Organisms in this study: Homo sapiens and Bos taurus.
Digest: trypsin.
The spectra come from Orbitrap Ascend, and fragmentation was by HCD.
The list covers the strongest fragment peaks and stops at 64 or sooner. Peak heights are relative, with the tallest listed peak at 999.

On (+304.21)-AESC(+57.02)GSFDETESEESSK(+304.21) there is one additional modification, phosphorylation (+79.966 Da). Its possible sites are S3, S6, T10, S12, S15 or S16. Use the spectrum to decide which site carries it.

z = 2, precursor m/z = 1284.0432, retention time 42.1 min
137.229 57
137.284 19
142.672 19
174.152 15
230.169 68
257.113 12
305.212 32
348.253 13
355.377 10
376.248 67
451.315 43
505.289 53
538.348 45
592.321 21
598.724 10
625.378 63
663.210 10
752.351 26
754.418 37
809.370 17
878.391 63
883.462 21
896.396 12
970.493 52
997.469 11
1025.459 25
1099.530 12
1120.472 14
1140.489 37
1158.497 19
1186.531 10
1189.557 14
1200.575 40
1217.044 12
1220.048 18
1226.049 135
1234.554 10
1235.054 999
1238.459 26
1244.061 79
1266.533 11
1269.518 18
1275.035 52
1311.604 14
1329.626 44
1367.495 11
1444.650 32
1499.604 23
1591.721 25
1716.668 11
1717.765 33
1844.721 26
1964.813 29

The assignment to S6 agrees with b3 at 592.321, b4 at 752.351 and b5 at 809.370, while the assignment to S3 does not. S6, not T10, is consistent with y8 at 1200.575, y9 at 1329.626 and y10 at 1444.650. y6 at 970.493, y8 at 1200.575 and y9 at 1329.626 will fit S6 but will not fit S12. The answer is S6, corresponding to (+304.21)-AESC(+57.02)GS(+79.97)FDETESEESSK(+304.21).

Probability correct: 99%
Interpreted peaks: 451.315 [y1] | 538.348 [y2] | 625.378 [y3] | 754.418 [y4] | 883.462 [y5] | 970.493 [y6] | 1099.530 [y7] | 1200.575 [y8] | 1329.626 [y9] | 1444.650 [y10] | 1591.721 [y11] | 376.248 [b1] | 505.289 [b2] | 592.321 [b3] | 752.351 [b4] | 809.370 [b5] | 1238.459 [b8] | 1367.495 [b9] | 1311.604 [y9-H2O] | 1717.765 [y13-H3PO4] | 1964.813 [y15-H3PO4] | 878.391 [b6-H3PO4] | 1025.459 [b7-H3PO4] | 1140.489 [b8-H3PO4] | 1269.518 [b9-H3PO4] | 1499.604 [b11-H3PO4] | 1844.721 [b14-H3PO4] | 348.253 [a1] | 1235.054 [precursor-H3PO4++] | 1275.035 [precursor-H2O++] | 305.212 [intact tag]